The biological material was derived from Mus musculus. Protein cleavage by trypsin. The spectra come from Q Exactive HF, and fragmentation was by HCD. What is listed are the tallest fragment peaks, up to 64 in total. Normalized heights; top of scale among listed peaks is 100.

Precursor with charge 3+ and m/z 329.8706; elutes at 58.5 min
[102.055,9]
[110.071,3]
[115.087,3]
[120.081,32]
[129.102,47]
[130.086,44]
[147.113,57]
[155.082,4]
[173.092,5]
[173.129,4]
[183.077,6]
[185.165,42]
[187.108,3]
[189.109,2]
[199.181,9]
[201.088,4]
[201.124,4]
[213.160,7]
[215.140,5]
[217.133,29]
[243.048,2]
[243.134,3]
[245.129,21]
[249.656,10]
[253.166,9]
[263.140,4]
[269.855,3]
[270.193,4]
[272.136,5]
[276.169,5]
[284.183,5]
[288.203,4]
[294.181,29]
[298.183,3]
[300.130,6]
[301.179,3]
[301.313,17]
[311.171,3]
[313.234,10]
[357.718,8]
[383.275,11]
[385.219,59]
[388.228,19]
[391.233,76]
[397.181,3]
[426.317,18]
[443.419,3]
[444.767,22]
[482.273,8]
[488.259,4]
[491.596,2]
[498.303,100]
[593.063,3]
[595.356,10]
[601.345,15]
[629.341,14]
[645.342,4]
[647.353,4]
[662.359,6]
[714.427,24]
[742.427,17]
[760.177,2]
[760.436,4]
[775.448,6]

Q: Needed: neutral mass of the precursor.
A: The m/z less the proton mass (1.00728), all multiplied by 3, is 986.590 Da.

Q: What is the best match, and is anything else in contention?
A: VLIRDPFK
Est. probability: 99%
Runners-up: -

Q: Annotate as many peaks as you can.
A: internal-LIRD = 498.303, y(3) = 391.233, internal-IRD = 385.219, y(1) = 147.113, y(1)-H2O = 129.102, y(1)-NH3 = 130.086, a(2) = 185.165, Imm-F = 120.081, y(2) = 294.181, y(7)++ = 444.767, y(6)++ = 388.228, internal-LIR = 383.275, internal-IRDP = 482.273, b(2) = 213.160, y(6) = 775.448, y(5) = 662.359, y(2)-H2O = 276.169

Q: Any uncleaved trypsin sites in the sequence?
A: Count: 1. Location: after R4.